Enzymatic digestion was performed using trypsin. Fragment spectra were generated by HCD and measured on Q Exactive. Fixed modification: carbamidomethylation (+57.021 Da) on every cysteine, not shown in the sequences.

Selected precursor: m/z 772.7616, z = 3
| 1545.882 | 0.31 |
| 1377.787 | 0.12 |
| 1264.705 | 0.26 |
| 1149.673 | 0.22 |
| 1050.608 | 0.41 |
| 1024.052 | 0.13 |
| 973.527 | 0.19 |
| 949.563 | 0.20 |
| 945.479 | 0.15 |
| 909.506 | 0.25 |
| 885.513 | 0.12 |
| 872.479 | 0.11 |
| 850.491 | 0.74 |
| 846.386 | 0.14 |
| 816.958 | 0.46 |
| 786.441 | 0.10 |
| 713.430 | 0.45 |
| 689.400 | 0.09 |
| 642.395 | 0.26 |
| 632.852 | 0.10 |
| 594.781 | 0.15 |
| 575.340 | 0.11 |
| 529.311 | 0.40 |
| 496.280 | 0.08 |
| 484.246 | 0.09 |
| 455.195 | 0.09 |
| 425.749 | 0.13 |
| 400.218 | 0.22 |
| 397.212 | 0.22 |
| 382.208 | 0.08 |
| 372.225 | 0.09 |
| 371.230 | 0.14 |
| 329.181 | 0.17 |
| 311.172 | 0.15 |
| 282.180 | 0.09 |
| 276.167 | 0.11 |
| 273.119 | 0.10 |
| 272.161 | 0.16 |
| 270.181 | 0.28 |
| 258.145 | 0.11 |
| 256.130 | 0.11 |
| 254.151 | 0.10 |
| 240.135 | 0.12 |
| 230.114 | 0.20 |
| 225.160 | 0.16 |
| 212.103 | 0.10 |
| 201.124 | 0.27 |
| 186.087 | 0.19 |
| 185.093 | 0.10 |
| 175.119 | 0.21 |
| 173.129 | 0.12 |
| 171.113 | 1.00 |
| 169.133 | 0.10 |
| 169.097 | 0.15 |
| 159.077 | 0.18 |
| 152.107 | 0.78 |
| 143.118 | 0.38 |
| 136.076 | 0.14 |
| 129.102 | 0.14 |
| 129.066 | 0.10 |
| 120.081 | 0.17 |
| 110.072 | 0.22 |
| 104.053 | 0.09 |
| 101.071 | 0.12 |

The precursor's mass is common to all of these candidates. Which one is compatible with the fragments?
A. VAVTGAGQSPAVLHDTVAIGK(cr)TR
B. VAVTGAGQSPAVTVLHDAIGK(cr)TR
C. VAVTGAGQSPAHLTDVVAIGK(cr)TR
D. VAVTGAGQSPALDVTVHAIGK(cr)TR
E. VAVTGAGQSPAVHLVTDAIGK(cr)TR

Choice D, VAVTGAGQSPALDVTVHAIGK(cr)TR. The number of matched b and y ions is 15 for A, 15 for B, 15 for C, 23 for D and 15 for E.

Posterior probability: 99%
Identified fragments: 175.119 y1; 276.167 y2; 529.311 y4; 642.395 y5; 713.430 y6; 850.491 y7; 425.749 y7++; 949.563 y8; 1050.608 y9; 1149.673 y10; 575.340 y10++; 1264.705 y11; 632.852 y11++; 1377.787 y12; 689.400 y12++; 1545.882 y14; 816.958 y15++; 909.506 y17++; 973.527 y19++; 1024.052 y20++; 171.113 b2; 270.181 b3; 371.230 b4; 872.479 y16-NH3++; 143.118 a2; 129.066 internal GA; 159.077 internal TG; 169.097 internal PA; 173.129 internal VT-CO; 185.093 internal SP; 186.087 internal GQ; 201.124 internal VT; 212.103 internal TGA-H2O; 230.114 internal TGA; 240.135 internal VTG-H2O; 254.151 internal GK(cr); 256.130 internal SPA; 258.145 internal VTG; 272.161 internal AVT; 273.119 internal GQS; 282.180 internal PAL; 329.181 internal AVTG; 397.212 internal PALD; 496.280 internal PALDV; 101.071 imm(Q); 110.072 imm(H)